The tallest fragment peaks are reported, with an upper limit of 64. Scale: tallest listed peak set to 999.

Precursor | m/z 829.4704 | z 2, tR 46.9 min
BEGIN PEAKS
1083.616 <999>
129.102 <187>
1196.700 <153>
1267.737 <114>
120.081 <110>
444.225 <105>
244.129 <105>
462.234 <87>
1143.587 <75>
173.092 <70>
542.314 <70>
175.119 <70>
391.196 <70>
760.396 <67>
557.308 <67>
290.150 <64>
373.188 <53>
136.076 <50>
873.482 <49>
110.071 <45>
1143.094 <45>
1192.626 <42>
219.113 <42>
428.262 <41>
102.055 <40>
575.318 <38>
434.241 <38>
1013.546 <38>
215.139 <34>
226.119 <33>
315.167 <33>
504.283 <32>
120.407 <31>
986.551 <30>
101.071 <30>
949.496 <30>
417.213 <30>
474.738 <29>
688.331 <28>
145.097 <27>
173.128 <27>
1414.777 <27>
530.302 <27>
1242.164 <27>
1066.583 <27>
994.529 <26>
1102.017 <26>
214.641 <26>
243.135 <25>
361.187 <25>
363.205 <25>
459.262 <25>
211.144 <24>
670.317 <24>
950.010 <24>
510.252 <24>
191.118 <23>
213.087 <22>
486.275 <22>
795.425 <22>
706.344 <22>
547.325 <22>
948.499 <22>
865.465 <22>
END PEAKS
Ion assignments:
101.071,Q immonium
102.055,E immonium
120.081,F immonium
145.097,a2+
173.092,b2+
175.119,y1+
191.118,int(AF-CO)
211.144,int(LP)
219.113,int(AF)
226.119,b3-H2O+
244.129,b3+
290.150,int(AAF)
361.187,int(AAFA)
363.205,a4+
373.188,b4-H2O+
391.196,b4+
434.241,a5+
444.225,b5-H2O+
462.234,b5+
504.283,y4+
542.314,y9++
547.325,a6+
557.308,b6-H2O+
575.318,b6+
760.396,y6+
873.482,y7+
1066.583,y9-NH3+
1083.616,y9+
1196.700,y10+
1267.737,b12+
Leading candidate: TAAFALPLIQQLSER - 0.99
Theoretical neutral mass: 1656.9199 Da; Precursor mass error: +3.8 ppm; Matched intensity: 69%; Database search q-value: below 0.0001; Source protein: DEAD-box ATP-dependent RNA helicase RhpA (Amuc_0015, B2UL73); Residues whose order the peaks leave open: T1-A2, P7-L8, S13-E14

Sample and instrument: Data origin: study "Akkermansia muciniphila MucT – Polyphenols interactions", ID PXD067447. The sample originates from Akkermansia muciniphila ATCC BAA-835. Digest: trypsin. Mass spectrometer Orbitrap Exploris 480, fragmentation HCD.